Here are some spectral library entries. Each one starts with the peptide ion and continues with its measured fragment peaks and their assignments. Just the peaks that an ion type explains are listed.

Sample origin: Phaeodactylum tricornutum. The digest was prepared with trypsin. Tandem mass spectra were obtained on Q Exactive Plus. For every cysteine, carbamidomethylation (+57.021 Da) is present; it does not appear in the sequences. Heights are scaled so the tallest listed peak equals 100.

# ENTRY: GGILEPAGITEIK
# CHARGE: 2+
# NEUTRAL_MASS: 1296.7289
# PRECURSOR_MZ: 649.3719
* 102.055|13 <E immonium>
* 129.102|56 <y1-H2O+>
* 130.086|16 <y1-NH3+>
* 147.112|16 <y1+>
* 200.138|20 <a3+>
* 215.138|14 <internal IT>
* 226.118|11 <internal PAG>
* 228.133|76 <b3+>
* 243.132|19 <internal LE>
* 260.196|15 <y2+>
* 339.199|11 <internal PAGI>
* 341.217|13 <b4+>
* 414.742|18 <y8++>
* 490.285|19 <y4+>
* 569.290|25 <internal PAGITE>
* 660.389|12 <y6+>
* 731.428|10 <y7+>
* 828.477|100 <y8+>
* 939.509|13 <y9-H2O+>
* 957.517|18 <y9+>
//
Confidence in the match: confident, 99%

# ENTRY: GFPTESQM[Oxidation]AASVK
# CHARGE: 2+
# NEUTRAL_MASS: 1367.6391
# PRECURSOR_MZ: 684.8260
* 101.071|11 <Q immonium>
* 102.055|11 <E immonium>
* 120.081|30 <F immonium>
* 129.102|100 <y1-H2O+>
* 130.086|23 <y1-NH3+>
* 147.112|42 <y1+>
* 177.102|40 <a2+>
* 246.180|11 <y2+>
* 550.780|13 <y11-CH4SO++>
* 582.779|37 <y11++>
* 622.322|6 <y6+>
* 837.404|15 <y8+>
* 966.447|19 <y9+>
* 1003.499|18 <y10-CH4SO+>
* 1067.508|23 <y10+>
//
Confidence in the match: confident, 99%

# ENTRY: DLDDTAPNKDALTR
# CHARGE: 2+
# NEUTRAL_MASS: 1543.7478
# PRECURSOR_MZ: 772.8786
* 141.102|5 <internal AP-CO>
* 157.133|16 <internal AL-CO>
* 169.096|6 <internal AP>
* 175.118|24 <y1+>
* 185.128|8 <internal AL>
* 201.124|42 <a2+>
* 229.117|27 <b2+>
* 314.097|17 <internal DDT-H2O>
* 332.108|6 <internal DDT>
* 344.145|8 <b3+>
* 457.755|31 <y8++>
* 459.173|7 <b4+>
* 460.282|19 <y4+>
* 493.269|6 <y9++>
* 543.790|5 <y10++>
* 560.218|16 <b5+>
* 575.315|5 <y5+>
* 658.827|6 <y12++>
* 764.368|7 <parent-NH3++>
* 914.490|100 <y8+>
* 985.532|16 <y9+>
* 1086.583|8 <y10+>
* 1316.616|6 <y12+>
//
Confidence in the match: confident, 99%

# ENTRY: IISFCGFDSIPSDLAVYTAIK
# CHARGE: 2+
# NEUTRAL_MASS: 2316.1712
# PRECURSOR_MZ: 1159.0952
* 199.180|14 <a2+>
* 227.175|13 <b2+>
* 235.107|4 <internal SF>
* 260.197|5 <y2+>
* 296.196|15 <b3-H2O+>
* 300.120|7 <internal PSD>
* 300.155|4 <internal DLA>
* 314.205|5 <b3+>
* 365.125|6 <internal FCG>
* 395.135|4 <internal SFC>
* 432.280|13 <y4+>
* 480.153|20 <internal CGFD>
* 484.240|14 <internal PSDLA>
* 583.307|12 <internal PSDLAV>
* 595.344|20 <y5+>
* 694.409|13 <y6+>
* 765.445|5 <y7+>
* 1177.645|100 <y11+>
* 1377.761|6 <y13+>
* 1492.801|12 <y14+>
* 1696.854|11 <y16+>
* 1856.933|6 <y17+>
//
Confidence in the match: confident, 99%